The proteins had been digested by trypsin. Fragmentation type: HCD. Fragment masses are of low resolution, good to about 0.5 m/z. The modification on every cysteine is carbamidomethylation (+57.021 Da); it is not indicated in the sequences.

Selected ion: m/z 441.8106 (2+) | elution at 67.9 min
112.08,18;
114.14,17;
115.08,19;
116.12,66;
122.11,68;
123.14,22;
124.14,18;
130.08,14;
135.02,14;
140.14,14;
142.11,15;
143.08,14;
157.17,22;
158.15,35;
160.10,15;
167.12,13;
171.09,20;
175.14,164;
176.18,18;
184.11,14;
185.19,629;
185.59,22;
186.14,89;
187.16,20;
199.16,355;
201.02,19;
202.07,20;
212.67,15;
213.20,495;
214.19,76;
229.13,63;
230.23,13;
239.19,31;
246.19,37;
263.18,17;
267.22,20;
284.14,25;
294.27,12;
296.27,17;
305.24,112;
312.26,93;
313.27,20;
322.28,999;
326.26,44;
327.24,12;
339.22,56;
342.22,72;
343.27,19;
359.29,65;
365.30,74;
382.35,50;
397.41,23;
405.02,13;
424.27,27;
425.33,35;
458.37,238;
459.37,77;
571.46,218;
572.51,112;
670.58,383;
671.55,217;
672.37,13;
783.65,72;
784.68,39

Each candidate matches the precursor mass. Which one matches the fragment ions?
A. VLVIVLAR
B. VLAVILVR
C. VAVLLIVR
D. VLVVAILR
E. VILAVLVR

Option A. Per candidate, the matched b and y ions number 10 for A, 5 for B, 3 for C, 6 for D and 6 for E.

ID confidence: high
Fragment assignments:
y1 175.14
y2 246.19
y3 359.29
y4 458.37
y5 571.46
y6 670.58
y7 783.65
b2 213.20
b3 312.26
b4 425.33
y1-H2O 157.17
y1-NH3 158.15
y2-NH3 229.13
y3-NH3 342.22
a2 185.19
a4 397.41
y4 isotope 459.37
y6 isotope 671.55
y7 isotope 784.68